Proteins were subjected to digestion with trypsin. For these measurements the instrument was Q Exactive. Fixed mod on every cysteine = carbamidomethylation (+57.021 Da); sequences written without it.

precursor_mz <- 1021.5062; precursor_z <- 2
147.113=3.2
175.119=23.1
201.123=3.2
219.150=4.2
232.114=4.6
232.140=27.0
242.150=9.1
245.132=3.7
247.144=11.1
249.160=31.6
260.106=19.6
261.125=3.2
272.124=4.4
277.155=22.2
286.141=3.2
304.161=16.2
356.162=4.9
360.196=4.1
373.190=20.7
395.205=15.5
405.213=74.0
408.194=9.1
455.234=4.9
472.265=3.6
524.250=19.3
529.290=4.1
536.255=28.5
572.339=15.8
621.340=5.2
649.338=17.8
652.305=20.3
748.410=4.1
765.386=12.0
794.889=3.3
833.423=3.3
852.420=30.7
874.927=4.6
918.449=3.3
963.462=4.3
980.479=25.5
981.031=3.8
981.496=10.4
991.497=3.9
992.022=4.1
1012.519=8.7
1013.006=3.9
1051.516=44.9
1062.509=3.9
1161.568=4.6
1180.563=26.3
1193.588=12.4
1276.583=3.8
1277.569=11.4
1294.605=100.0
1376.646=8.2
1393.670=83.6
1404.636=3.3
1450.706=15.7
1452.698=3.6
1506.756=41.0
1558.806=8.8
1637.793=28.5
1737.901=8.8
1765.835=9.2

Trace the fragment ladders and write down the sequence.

With m/z 1021.5062 and charge 2+, the precursor has a neutral mass of 2040.998 Da.

From the C-terminus, the y series, with water plus one proton (19.018) as its origin:
y1 175.119: +156.101 = R
y2 232.140: +57.021 = G
y3 395.205: +163.065 = Y
y4 524.250: +129.045 = E
y5 652.305: +128.055 = Q
y6 765.386: +113.081 = L/I
y7 852.420: +87.034 = S
y8 980.479: +128.059 = Q
y9 1051.516: +71.037 = A
y10 1180.563: +129.047 = E
y11 1294.605: +114.042 = N
y12 1393.670: +99.065 = V
y13 1506.756: +113.086 = L/I
y14 1637.793: +131.037 = M
y15 1765.835: +128.042 = Q
Spacing between the final y ion and MH+: 276.17 = an unassigned stretch

b ions read from the N-terminal end; the starting point is a proton (1.007):
b2 277.155: +276.148 = maybe L/I + Y; order not shown
b3 405.213: +128.058 = Q
b4 536.255: +131.042 = M
b5 649.338: +113.083 = L/I
b6 748.410: +99.072 = V
b8 991.497: +243.087 = maybe D + Q, or E + N, or G + W; order not shown

Reading, N- to C-terminus: {276.148}QMLVNEAQSLQEYGR (unresolved stretches are given as masses). L is written for L/I.

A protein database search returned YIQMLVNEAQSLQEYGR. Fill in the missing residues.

YI accounts for the 276.148 gap (calc. 276.147).
The whole peptide comes to 2040.994 Da, against 2040.998 measured.

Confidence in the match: 99%
Explained peaks:
| m/z | ion |
|---|---|
| 175.119 | y1 |
| 201.123 | int(SL) |
| 232.140 | y2 |
| 242.150 | int(IQ) |
| 245.132 | int(ML) |
| 249.160 | a2 |
| 260.106 | int(QM) |
| 277.155 | b2 |
| 373.190 | int(IQM) |
| 395.205 | y3 |
| 405.213 | b3 |
| 524.250 | y4 |
| 536.255 | b4 |
| 621.340 | a5 |
| 649.338 | b5 |
| 652.305 | y5 |
| 748.410 | b6 |
| 765.386 | y6 |
| 852.420 | y7 |
| 874.927 | y15-NH3^2+ |
| 963.462 | y8-NH3 |
| 980.479 | y8 |
| 991.497 | b8 |
| 1051.516 | y9 |
| 1180.563 | y10 |
| 1276.583 | y11-H2O |
| 1277.569 | y11-NH3 |
| 1294.605 | y11 |
| 1376.646 | y12-NH3 |
| 1393.670 | y12 |
| 1506.756 | y13 |
| 1637.793 | y14 |
| 1765.835 | y15 |